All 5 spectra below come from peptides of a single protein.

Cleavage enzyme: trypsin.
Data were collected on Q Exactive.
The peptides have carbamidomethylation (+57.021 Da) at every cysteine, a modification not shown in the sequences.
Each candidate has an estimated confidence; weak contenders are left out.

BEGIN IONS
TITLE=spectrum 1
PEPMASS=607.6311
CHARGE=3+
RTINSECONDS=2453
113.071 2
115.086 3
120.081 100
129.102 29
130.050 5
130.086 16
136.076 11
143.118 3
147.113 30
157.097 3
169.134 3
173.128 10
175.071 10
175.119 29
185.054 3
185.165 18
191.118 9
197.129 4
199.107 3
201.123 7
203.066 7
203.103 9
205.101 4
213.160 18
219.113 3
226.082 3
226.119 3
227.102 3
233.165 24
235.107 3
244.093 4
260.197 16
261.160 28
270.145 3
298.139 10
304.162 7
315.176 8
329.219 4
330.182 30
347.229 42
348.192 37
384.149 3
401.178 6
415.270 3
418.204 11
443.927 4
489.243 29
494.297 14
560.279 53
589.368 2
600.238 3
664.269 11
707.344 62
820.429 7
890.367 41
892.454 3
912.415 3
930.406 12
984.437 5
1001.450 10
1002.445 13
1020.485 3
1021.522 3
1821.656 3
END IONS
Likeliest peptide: DSLENNKEAIFAANER
Assignment confidence: 0.99
Assignments: {"y1": 175.119, "y2": 304.162, "y3": 418.204, "y4": 489.243, "y5": 560.279, "y6": 707.344, "y7": 820.429, "b2": 203.066, "b8": 930.406, "b9": 1001.450, "y3-NH3": 401.178, "b2-H2O": 185.054, "b3-H2O": 298.139, "b8-H2O": 912.415, "b9-NH3": 984.437, "a2": 175.071, "int. SL-CO": 173.128, "int. FA-CO": 191.118, "int. SL": 201.123, "int. FA": 219.113, "int. EN-H2O": 226.082, "int. IF-CO": 233.165, "int. EN": 244.093, "int. IF": 261.160, "immonium F": 120.081}

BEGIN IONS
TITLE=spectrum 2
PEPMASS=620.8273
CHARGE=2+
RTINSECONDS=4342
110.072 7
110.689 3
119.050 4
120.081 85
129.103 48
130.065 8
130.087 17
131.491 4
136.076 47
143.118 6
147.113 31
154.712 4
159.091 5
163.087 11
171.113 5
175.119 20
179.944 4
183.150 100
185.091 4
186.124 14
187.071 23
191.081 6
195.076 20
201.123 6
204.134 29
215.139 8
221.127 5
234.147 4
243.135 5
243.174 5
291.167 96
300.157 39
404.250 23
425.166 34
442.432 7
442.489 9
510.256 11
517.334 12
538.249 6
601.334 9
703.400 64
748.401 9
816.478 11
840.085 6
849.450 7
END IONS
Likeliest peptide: [-17.0265]-QTDPIGELISGK
Assignment confidence: 0.98
Assignments: {"y1": 147.113, "y2": 204.134, "y3": 291.167, "y4": 404.250, "y5": 517.334, "y7": 703.400, "y8": 816.478, "b4": 425.166, "b5": 538.249, "y1-H2O": 129.103, "y1-NH3": 130.087, "y2-H2O": 186.124, "b2-H2O": 195.076, "a2": 185.091, "a5": 510.256, "int. IGE": 300.157}

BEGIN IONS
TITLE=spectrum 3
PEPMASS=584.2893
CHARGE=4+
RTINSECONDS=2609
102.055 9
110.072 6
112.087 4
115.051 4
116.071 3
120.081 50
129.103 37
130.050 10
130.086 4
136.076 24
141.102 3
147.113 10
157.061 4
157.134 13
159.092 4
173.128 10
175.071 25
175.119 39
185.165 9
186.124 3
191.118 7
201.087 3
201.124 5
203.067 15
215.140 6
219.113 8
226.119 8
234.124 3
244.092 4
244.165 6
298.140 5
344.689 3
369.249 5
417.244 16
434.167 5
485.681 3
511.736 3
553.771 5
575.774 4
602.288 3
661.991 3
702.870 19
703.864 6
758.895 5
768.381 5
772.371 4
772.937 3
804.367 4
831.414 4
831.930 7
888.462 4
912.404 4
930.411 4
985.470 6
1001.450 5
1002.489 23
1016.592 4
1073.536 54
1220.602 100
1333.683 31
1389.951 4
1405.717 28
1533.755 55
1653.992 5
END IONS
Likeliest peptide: DSLENNKEAIFAANERDIER
Assignment confidence: 0.99
Assignments: {"y1": 175.119, "y3": 417.244, "y5++": 344.689, "y8": 1002.489, "y9": 1073.536, "y10": 1220.602, "y11": 1333.683, "y12++": 702.870, "y13": 1533.755, "y15++": 888.462, "b2": 203.067, "b8": 930.411, "b9": 1001.450, "y8-NH3": 985.470, "y10-NH3++": 602.288, "b3-H2O": 298.140, "b8-H2O": 912.404, "a2": 175.071, "int. SL-CO": 173.128, "int. FA-CO": 191.118, "int. EA": 201.087, "int. SL": 201.124, "int. FA": 219.113, "int. EN": 244.092, "immonium E": 102.055, "immonium R-NH3": 112.087, "immonium F": 120.081}

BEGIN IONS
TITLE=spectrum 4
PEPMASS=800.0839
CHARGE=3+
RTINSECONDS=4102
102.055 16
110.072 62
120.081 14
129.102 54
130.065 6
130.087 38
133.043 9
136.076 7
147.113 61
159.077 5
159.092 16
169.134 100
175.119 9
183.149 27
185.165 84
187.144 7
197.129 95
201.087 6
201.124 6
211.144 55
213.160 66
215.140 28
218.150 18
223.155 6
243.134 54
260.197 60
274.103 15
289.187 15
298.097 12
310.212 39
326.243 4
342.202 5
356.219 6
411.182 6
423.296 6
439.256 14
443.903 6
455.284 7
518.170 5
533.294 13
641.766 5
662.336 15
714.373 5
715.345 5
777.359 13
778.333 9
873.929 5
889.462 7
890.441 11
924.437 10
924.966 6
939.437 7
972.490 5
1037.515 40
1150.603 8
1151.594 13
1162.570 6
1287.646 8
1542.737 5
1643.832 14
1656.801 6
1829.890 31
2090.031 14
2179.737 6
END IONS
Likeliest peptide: IPVIETGAGLCHIFIDESADLK
Assignment confidence: 0.99
Assignments: {"y1": 147.113, "y2": 260.197, "y5": 533.294, "y6": 662.336, "y7": 777.359, "y8": 890.441, "y9": 1037.515, "y10": 1150.603, "b2": 211.144, "b3": 310.212, "b4": 423.296, "y1-H2O": 129.102, "y1-NH3": 130.087, "y12-H2O++": 715.345, "y17-NH3": 1829.890, "a2": 183.149, "int. SAD": 274.103, "int. VIE": 342.202, "int. LCH": 411.182, "int. PVIE": 439.256, "immonium E": 102.055, "immonium H": 110.072, "immonium F": 120.081, "immonium C(cam)": 133.043}

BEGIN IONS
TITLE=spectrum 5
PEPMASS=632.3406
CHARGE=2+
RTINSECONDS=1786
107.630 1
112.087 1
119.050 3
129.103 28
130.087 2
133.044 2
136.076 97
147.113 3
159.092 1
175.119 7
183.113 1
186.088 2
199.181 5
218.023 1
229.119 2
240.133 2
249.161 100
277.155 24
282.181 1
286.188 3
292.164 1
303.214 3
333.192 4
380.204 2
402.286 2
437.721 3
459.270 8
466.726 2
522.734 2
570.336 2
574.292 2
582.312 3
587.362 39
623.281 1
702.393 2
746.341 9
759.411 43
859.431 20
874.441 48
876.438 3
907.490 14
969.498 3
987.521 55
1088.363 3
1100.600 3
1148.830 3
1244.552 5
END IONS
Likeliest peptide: YIIDGDGQVRK
Assignment confidence: 0.99
Assignments: {"y1": 147.113, "y2": 303.214, "y3": 402.286, "y5": 587.362, "y6": 702.393, "y7": 759.411, "y7++": 380.204, "y8": 874.441, "y8++": 437.721, "y9": 987.521, "y10": 1100.600, "b2": 277.155, "y1-H2O": 129.103, "y1-NH3": 130.087, "y2-NH3": 286.188, "y5-NH3": 570.336, "y9-H2O": 969.498, "a2": 249.161, "int. GQ": 186.088, "int. ID": 229.119, "immonium R-NH3": 112.087, "immonium Y": 136.076}

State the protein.
Gamma-glutamyl phosphate reductase (proA, A0A0B7GY54, Treponema phagedenis).

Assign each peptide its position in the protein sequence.
DSLENNKEAIFAANER (32-47), DSLENNKEAIFAANERDIER (32-51), QTDPIGELISGK (85-96), IPVIETGAGLCHIFIDESADLK (216-237), YIIDGDGQVRK (418-428).

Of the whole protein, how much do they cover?
65 of its 428 residues (15%).